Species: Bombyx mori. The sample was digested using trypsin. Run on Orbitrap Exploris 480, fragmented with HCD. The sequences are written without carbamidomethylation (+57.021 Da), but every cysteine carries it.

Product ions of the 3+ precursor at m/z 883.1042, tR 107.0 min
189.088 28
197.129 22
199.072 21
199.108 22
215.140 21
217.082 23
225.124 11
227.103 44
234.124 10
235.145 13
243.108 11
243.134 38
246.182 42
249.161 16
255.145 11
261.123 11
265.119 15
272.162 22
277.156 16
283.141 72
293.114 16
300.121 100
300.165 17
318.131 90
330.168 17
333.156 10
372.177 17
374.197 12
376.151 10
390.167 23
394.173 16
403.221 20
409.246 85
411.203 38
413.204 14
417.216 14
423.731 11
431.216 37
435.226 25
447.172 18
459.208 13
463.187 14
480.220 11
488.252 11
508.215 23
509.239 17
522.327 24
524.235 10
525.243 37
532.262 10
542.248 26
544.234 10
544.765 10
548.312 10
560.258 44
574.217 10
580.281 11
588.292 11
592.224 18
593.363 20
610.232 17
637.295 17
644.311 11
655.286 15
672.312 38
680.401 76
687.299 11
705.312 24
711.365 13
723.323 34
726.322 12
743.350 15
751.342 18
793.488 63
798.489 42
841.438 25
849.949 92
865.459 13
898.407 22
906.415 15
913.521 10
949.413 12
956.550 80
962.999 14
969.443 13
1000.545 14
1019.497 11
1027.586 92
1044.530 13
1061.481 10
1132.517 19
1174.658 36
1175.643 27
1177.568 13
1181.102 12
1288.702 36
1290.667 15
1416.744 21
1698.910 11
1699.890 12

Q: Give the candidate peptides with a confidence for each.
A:
#1 TSEIEYPEPGQQNFAYISAIYVK (almost certain)

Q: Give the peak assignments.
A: {"b2": 189.088, "internal SE-H2O": 199.072, "internal PE-CO": 199.108, "internal EI-CO": 215.140, "internal SE": 217.082, "internal EI-H2O": 225.124, "internal PE": 227.103, "internal QN": 243.108, "internal EI": 243.134, "y2": 246.182, "internal YI-CO": 249.161, "internal YP": 261.123, "internal EY-CO": 265.119, "internal ISA": 272.162, "internal YI": 277.156, "internal PGQ": 283.141, "internal EY": 293.114, "b3-H2O": 300.121, "b3": 318.131, "internal SEI": 330.168, "internal NFA": 333.156, "internal EIE": 372.177, "internal EYP": 390.167, "a4": 403.221, "y3": 409.246, "internal PGQQ": 411.203, "b4-H2O": 413.204, "b4": 431.216, "internal AYIS": 435.226, "internal SEIE": 459.208, "internal PEPGQ": 509.239, "y4": 522.327, "internal PGQQN": 525.243, "a5": 532.262, "b5-H2O": 542.248, "b5": 560.258, "y5": 593.363, "internal PEPGQQ": 637.295, "internal PGQQNF": 672.312, "y6": 680.401, "b6-H2O": 705.312, "b6": 723.323, "y7": 793.488, "y15-NH3++": 841.438, "y15++": 849.949, "b8": 949.413, "y8": 956.550, "y17++": 962.999, "y9": 1027.586, "y18++": 1044.530, "y10": 1174.658, "y11": 1288.702}

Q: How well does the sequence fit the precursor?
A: The mass error is +2.0 ppm, as the calculated m/z is 883.1024.

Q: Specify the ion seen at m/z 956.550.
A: Ion y8 is the peak at m/z 956.550: the last 8 residues (YISAIYVK), charge 1+.

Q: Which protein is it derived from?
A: Salivary secreted peptide (101746461, A0A8R1TGY3), residues 51 to 73 (other genes whose proteins hold it: 1).

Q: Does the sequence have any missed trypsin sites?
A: None present.